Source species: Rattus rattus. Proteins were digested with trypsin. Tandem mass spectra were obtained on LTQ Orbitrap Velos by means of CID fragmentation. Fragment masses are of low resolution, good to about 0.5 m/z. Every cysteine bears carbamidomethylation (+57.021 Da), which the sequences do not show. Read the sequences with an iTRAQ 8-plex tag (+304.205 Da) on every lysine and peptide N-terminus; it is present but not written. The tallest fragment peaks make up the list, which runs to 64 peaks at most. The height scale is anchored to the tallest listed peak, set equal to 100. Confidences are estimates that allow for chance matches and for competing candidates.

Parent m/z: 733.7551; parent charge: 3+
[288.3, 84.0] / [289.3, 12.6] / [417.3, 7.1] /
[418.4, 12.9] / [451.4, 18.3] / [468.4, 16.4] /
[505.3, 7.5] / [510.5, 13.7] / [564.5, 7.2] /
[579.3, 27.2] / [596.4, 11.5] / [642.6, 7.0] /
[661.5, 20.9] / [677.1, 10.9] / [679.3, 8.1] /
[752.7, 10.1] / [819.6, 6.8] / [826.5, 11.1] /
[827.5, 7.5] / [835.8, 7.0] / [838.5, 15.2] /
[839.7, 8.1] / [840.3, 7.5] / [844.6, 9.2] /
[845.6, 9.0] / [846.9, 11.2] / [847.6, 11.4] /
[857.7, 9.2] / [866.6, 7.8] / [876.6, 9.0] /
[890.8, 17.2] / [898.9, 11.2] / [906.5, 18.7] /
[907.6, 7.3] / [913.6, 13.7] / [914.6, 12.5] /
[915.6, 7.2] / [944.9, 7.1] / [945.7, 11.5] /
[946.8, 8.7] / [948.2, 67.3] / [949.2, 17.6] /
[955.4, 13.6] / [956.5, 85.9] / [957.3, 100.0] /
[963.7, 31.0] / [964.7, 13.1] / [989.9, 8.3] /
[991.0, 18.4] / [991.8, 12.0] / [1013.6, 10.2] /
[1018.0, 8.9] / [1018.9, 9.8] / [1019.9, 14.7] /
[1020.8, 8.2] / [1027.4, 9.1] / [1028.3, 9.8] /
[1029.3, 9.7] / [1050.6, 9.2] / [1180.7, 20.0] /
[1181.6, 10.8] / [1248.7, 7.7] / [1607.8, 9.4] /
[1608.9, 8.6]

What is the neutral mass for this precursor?
The expression (m/z − 1.00728) × 3 evaluates to 2198.243 Da.

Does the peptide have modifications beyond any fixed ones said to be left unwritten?
None.

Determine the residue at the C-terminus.
Arginine (R).

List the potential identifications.
YQELINDIAKDIR
Confidence: 99%
Other contenders: n/a

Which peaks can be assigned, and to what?
288.3 = y2+ +IR, 835.8 = y4+ +KD, 418.4 = y4++, 906.5 = y5+ +A, 1019.9 = y6+ +I, 510.5 = y6++, 1248.7 = y8+ +ND, 417.3 = y8+++, 866.6 = y12++, 468.4 = b1+ +Y, 596.4 = b2+ +Q, 838.5 = b4+ +EL, 1180.7 = b7+ +IND, 956.5 = b11++, 857.7 = y12-H2O++, 907.6 = y5+ isotope, 1020.8 = y6+ isotope, 1181.6 = b7+ isotope

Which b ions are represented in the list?
b1, b2, b4, b7 and b11.

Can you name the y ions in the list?
y2, y4, y5, y6, y8 and y12.